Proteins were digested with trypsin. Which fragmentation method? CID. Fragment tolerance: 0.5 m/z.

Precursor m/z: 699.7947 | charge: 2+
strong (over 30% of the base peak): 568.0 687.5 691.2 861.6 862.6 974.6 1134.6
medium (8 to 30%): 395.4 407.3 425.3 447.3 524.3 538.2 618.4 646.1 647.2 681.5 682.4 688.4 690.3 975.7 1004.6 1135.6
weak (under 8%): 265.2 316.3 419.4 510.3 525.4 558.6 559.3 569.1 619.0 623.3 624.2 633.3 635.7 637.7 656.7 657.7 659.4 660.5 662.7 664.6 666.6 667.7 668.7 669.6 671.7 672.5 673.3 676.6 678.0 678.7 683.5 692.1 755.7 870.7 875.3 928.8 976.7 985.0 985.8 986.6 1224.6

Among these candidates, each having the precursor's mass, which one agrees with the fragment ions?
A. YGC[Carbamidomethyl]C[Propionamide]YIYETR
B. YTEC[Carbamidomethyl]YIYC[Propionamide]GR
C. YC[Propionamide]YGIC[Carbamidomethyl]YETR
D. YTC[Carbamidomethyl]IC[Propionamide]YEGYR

Choice D (YTC[Carbamidomethyl]IC[Propionamide]YEGYR). Matched b and y fragment ions: 4 for A, 7 for B, 5 for C and 14 for D.

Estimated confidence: 90%
Fragment matches: y6 at 861.6, y8²⁺ at 568.0, precursor-H2O²⁺ at 691.2, y5 at 687.5, y6+i at 862.6, y7 at 974.6, y8 at 1134.6, y3 at 395.4, y8+i at 1135.6, y7+i at 975.7, y4 at 524.3, y5+i at 688.4, b3 at 425.3, b3-H2O at 407.3, b4 at 538.2, y9²⁺ at 618.4, b7 at 1004.6, a4 at 510.3, b2 at 265.2, b6 at 875.3, y4+i at 525.4, b9 at 1224.6